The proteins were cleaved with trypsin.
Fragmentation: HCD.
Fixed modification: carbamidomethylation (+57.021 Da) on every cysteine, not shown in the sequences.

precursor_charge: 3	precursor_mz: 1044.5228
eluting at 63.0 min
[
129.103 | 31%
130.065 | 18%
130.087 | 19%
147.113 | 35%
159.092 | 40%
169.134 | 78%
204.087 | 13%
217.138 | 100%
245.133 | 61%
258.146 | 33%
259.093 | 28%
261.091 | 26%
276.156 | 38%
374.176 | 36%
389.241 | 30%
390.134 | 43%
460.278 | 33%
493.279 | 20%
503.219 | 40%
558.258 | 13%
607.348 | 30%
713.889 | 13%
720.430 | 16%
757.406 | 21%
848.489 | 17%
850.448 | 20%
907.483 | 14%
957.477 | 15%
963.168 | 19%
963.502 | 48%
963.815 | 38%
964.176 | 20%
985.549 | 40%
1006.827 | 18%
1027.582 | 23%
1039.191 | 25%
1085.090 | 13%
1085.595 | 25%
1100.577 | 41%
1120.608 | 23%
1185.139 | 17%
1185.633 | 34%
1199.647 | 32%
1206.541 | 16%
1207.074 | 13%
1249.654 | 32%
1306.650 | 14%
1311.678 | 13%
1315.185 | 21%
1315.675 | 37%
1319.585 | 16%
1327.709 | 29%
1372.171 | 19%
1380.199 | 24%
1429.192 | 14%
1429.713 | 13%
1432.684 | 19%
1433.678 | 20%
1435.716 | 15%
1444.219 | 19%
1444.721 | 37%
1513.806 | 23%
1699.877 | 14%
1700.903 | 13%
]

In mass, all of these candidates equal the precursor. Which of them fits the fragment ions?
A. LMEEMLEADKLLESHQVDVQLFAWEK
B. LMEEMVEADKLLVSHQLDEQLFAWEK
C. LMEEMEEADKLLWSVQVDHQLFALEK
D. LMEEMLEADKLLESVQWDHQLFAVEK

Answer C: LMEEMEEADKLLWSVQVDHQLFALEK.

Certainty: 0.99
Fragment annotation:
129.103 y1-H2O
130.087 y1-NH3
147.113 y1
159.092 immonium W
217.138 a2
245.133 b2
258.146 y2-H2O
259.093 internal EE
261.091 internal ME
276.156 y2
374.176 b3
389.241 y3
390.134 internal MEE
460.278 y4
493.279 y8++
503.219 b4
607.348 y5
713.889 y12++
720.430 y6
757.406 y13++
848.489 y7
850.448 y14++
985.549 y8
1006.827 y25+++
1027.582 y17++
1085.090 y18++
1085.595 y18++ 13C
1100.577 y9
1120.608 y19++
1185.139 y20++
1185.633 y20++ 13C
1199.647 y10
1249.654 y21++
1306.650 y22-NH3++
1315.185 y22++
1319.585 b11
1327.709 y11
1372.171 b23++
1432.684 b12
1433.678 b12 13C
1435.716 y24-NH3++
1444.219 y24++
1444.721 y24++ 13C
1513.806 y13
1699.877 y14